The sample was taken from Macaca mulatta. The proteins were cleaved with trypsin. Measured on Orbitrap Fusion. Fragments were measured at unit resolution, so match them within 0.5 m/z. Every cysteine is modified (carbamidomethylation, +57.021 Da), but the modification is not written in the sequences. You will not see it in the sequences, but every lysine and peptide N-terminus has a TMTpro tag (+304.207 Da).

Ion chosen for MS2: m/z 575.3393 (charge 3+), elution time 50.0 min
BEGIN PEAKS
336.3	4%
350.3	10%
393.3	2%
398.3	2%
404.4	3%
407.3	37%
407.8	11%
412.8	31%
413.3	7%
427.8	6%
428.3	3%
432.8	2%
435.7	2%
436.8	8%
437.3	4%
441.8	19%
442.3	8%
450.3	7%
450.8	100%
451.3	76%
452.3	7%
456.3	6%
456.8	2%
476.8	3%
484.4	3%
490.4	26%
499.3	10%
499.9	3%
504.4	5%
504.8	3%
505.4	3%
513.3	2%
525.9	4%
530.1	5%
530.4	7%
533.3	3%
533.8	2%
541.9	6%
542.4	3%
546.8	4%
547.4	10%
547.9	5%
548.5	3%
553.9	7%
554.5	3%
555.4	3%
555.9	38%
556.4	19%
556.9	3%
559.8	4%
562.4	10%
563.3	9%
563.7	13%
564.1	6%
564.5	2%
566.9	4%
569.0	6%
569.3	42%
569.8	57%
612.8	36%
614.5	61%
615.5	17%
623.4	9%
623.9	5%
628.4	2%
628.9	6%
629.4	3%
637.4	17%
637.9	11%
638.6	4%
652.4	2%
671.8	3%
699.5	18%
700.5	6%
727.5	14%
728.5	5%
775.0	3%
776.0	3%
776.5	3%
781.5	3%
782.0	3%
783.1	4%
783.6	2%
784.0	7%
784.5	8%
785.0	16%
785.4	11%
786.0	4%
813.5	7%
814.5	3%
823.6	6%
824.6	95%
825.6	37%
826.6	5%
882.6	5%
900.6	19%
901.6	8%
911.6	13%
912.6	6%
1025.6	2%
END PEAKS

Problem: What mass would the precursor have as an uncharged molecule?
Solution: Mass (neutral) 1722.996 Da, computed as (m/z − 1.00728) × 3.

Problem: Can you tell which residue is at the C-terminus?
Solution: That is lysine (K).

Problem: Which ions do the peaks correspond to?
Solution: 350.3 = b4²⁺; 404.4 = b1; 407.3 = b5²⁺; 412.8 = y4²⁺; 441.8 = b6-H2O²⁺; 450.8 = b6²⁺; 451.3 = y1; 452.3 = y1 iso1; 490.4 = b7-H2O²⁺; 499.3 = b7²⁺; 555.9 = b8²⁺; 562.4 = b3; 569.8 = parent-H2O³⁺; 614.5 = y2; 615.5 = y2 iso1; 637.4 = b9²⁺; 699.5 = b4; 700.5 = b4 iso1; 727.5 = y3; 728.5 = y3 iso1; 813.5 = b5; 814.5 = b5 iso1; 824.6 = y4; 825.6 = y4 iso1; 900.6 = b6; 901.6 = b6 iso1; 911.6 = y5; 912.6 = y5 iso1; 1025.6 = y6

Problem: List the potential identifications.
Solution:
  VTGHNSPLYK | very high